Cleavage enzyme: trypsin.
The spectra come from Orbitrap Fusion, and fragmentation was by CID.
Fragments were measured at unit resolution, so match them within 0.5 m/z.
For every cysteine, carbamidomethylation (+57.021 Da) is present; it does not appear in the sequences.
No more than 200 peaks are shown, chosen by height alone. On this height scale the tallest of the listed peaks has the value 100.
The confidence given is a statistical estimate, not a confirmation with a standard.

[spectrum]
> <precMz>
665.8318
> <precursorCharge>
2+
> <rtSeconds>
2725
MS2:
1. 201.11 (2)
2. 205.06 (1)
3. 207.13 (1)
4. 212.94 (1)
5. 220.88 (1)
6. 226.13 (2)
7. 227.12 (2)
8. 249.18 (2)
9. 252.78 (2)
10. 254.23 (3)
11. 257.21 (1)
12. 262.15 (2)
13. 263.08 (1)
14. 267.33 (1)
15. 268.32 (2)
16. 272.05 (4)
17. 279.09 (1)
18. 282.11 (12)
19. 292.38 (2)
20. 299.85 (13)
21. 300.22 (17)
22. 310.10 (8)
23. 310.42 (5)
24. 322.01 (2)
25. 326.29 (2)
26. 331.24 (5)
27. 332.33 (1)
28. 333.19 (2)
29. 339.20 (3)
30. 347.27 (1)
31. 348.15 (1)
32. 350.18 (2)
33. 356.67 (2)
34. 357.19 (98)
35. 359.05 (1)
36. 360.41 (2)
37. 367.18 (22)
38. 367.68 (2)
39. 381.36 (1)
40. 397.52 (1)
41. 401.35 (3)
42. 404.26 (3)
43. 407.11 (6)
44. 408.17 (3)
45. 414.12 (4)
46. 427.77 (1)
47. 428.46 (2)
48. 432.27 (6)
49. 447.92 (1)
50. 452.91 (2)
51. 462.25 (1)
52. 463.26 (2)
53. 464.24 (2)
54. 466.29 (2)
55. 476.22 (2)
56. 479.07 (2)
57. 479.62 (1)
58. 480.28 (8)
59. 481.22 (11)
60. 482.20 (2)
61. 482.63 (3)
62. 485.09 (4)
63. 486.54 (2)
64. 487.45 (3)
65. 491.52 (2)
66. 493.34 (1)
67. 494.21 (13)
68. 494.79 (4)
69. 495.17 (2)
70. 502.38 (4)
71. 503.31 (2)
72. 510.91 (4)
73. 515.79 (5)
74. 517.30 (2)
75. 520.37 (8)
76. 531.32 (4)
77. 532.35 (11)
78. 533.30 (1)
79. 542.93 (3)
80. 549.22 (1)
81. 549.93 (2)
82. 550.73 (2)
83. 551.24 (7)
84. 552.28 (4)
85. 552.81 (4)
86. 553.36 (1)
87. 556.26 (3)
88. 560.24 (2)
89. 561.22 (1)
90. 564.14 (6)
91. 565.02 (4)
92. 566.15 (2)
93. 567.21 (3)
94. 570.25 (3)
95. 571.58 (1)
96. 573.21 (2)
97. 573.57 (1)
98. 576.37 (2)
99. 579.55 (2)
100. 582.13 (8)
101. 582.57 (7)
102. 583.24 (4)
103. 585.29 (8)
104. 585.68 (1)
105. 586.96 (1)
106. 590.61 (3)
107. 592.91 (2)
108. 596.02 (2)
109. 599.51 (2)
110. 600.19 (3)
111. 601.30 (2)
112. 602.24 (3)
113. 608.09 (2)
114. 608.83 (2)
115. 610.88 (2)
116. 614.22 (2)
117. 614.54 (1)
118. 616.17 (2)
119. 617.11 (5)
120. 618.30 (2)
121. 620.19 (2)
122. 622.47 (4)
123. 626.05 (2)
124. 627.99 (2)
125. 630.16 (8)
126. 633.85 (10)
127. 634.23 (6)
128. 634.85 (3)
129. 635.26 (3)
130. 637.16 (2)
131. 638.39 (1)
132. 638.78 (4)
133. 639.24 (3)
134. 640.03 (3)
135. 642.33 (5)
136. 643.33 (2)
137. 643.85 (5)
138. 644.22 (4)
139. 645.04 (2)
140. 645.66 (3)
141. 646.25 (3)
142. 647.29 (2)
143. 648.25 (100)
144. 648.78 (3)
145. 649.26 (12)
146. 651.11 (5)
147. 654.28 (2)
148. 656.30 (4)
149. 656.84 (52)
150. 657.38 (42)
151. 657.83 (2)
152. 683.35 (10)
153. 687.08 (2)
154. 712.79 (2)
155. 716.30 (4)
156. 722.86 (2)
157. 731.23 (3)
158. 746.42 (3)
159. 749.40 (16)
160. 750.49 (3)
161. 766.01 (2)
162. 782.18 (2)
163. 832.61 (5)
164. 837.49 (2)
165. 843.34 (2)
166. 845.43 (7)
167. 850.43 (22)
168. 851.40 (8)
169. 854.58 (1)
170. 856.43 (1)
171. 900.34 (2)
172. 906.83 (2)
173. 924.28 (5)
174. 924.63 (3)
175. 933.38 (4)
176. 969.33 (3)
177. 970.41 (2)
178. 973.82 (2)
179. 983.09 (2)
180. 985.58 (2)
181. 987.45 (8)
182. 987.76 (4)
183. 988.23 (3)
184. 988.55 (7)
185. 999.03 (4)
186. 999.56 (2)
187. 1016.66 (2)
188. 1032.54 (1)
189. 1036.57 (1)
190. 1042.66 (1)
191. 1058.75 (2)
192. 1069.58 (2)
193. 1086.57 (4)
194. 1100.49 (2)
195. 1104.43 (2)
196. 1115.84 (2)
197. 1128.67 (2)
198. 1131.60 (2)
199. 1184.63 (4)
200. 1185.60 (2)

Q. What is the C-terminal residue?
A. Lysine [K].

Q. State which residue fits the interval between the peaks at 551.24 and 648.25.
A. The interval measures 97.01 and matches proline (P), residue mass 97.05.

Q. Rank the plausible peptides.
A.
1. [Acetyl]-STLHTTPGSPYK (confidence 0.99)

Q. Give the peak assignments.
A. 310.10 is y2, 407.11 is y3, 463.26 is b4-18, 476.22 is y4-18, 481.22 is b4, 482.20 is b4 13C, 494.21 is y4, 551.24 is y5, 648.25 is y6, 656.84 is precursor-18^2, 683.35 is b6, 749.40 is y7, 750.49 is y7 13C, 850.43 is y8, 851.40 is y8 13C, 987.45 is y9

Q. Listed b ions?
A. b4 and b6.

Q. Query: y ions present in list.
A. y2, y3, y4, y5, y6, y7, y8 and y9.

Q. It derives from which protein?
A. Sulfotransferase (AB1Y20_000521, A0AB34K8S1), residues 2 to 13.

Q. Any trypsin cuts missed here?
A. No.